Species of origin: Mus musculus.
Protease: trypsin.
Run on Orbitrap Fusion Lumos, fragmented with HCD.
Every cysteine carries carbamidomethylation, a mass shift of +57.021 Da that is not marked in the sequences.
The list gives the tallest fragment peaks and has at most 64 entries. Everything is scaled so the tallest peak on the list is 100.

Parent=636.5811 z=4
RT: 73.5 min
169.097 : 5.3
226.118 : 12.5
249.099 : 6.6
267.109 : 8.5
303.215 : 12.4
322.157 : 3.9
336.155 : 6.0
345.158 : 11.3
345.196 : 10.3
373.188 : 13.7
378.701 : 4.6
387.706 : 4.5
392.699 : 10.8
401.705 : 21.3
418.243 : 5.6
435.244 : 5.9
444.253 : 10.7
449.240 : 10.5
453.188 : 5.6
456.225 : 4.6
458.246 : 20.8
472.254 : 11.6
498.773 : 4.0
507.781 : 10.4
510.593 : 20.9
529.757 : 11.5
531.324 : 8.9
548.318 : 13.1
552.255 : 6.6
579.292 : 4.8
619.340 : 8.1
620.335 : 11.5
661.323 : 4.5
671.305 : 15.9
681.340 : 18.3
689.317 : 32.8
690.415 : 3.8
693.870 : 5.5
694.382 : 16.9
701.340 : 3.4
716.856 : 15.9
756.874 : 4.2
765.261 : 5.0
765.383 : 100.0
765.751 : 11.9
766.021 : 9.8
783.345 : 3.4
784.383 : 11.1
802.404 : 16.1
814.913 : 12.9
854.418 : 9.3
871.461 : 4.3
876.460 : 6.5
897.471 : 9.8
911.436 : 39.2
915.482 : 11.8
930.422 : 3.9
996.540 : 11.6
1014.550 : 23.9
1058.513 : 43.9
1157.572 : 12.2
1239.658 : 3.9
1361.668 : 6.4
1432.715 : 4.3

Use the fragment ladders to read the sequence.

Precursor neutral mass is 2542.295 Da (m/z 636.5811, charge state 4+).

y series from the C-terminal end, starting value H2O + H+ (19.018):
y2 303.215: +284.197 = a gap (could be K + R, in either order)
y3 418.243: +115.028 = D
y4 531.324: +113.081 = L/I
y5 694.382: +163.058 = Y
y6 854.418: +160.036 = C(+57.02)
y7 911.436: +57.018 = G
y8 1058.513: +147.077 = F
y9 1157.572: +99.059 = V
y11 1361.668: +204.096 = a gap (could be F + G, in either order)
y12 1432.715: +71.047 = A
From the last y ion to the whole peptide (MH+): 1110.59 = a gap that this step does not resolve

Reading the b ions from the N-terminus, with a proton (1.007) as the start:
b2 267.109: +266.102 = a gap (could be E + H, in either order)
b3 453.188: +186.079 = W
b4 552.255: +99.067 = V
b5 689.317: +137.062 = H
b6 802.404: +113.087 = L/I
b7 915.482: +113.078 = L/I
b8 1014.550: +99.068 = V
b 1239.658: +225.108 = a gap (could be P + Q, in either order)

b 1014.550 plus y 1432.715 differs from the neutral mass plus two protons by 97.04 = P
b 1239.658 plus y 1361.668 differs from the neutral mass plus two protons by 57.02 = G
b 1239.658 plus y 1157.572 differs from the neutral mass plus two protons by 147.08 = F

These singly charged ions give only part of the sequence: <gap 266.102>WVHLLVPAGFVFGCYLD<gap 284.197>. Each L may be isoleucine.

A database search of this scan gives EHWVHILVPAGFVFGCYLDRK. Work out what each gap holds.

- EH: calculated 266.102, observed 266.102
- RK: calculated 284.196, observed 284.197
The peptide's calculated mass is 2542.294 Da.

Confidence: 99%
Peak identities: 765.383 y13++ | 1058.513 y8 | 911.436 y7 | 689.317 b5 | 1014.550 b8 | 401.705 b6++ | 510.593 y13+++ | 458.246 b7++ | 681.340 y11++ | 694.382 y5 | 802.404 b6 | 716.856 y12++ | 671.305 b5-H2O | 373.188 internal PAGF | 814.913 y14++ | 226.118 internal PAG | 303.215 y2 | 1157.572 y9 | 915.482 b7 | 472.254 internal PAGFV | 996.540 y17++ | 529.757 y8++ | 620.335 b11++ | 345.158 b5++ | 784.383 b6-H2O | 392.699 b6-H2O++ | 449.240 b7-H2O++ | 507.781 b8++ | 897.471 b7-H2O | 854.418 y6 | 531.324 y4 | 267.109 b2 | 249.099 b2-H2O | 552.255 b4 | 1361.668 y11 | 336.155 b5-H2O++ | 418.243 y3 | 453.188 b3 | 693.870 b12++ | 169.097 internal PA | 579.292 y9++ | 456.225 y7++ | 661.323 a5 | 871.461 y15++ | 1432.715 y12 | 756.874 y13-NH3++ | 498.773 b8-H2O++ | 1239.658 b11